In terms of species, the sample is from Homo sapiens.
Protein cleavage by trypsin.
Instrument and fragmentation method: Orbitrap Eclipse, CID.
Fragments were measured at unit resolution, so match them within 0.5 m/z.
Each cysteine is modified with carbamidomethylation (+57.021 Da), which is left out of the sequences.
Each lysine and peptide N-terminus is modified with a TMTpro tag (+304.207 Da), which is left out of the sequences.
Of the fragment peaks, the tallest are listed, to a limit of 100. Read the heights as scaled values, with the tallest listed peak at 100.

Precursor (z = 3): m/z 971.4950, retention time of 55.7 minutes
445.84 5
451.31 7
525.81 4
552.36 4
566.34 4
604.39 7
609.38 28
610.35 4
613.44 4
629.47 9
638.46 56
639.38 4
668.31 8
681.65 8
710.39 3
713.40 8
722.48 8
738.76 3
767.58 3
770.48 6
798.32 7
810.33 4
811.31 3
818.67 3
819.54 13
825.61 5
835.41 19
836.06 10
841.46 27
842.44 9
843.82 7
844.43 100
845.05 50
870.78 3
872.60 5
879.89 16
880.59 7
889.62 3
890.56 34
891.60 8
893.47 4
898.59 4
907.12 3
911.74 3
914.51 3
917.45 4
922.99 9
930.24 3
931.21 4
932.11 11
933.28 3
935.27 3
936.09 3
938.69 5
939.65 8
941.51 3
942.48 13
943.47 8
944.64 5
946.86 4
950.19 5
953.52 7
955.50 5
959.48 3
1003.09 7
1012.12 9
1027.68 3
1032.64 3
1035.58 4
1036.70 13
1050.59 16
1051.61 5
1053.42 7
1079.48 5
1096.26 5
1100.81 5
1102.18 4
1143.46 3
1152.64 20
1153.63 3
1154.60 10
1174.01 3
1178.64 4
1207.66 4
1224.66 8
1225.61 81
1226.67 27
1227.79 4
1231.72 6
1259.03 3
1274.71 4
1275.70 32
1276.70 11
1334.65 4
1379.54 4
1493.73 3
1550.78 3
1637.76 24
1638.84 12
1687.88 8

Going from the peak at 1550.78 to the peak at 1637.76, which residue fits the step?
It works out to 86.98, which fits serine (S) (residue mass 87.03).

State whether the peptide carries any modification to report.
No, none to report.

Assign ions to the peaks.
552.36: y2
566.34: b3
609.38: y3
610.35: y3 isotope
638.46: y10++
713.40: b4
722.48: y4
770.48: b5
819.54: b16++
835.41: y16-H2O++
841.46: b6
842.44: b6 isotope
844.43: y16++
879.89: y17++
890.56: y6
891.60: y6 isotope
922.99: b19-H2O++
932.11: b19++
942.48: a7
1012.12: b20++
1036.70: y20++
1050.59: y7
1152.64: b23++
1154.60: b9
1178.64: y9
1225.61: b10
1226.67: b10 isotope
1231.72: b25++
1275.70: y10
1276.70: y10 isotope
1493.73: b14
1550.78: b15
1637.76: b16
1638.84: b16 isotope
1687.88: y16

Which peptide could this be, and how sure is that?
SSSFGAEPSAPGGGGSPGACPALGTK
ID confidence: 0.99

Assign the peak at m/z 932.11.
What appears at m/z 932.11 is b19++, namely the first 19 residues (SSSFGAEPSAPGGGGSPGA), charge 2+.

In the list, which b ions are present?
b3, b4, b5, b6, b9, b10, b14, b15, b16, b19, b20, b23 and b25.

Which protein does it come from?
Reticulon-3 (RTN3, O95197), residues 15 to 40.

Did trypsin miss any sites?
Missed cleavages: none.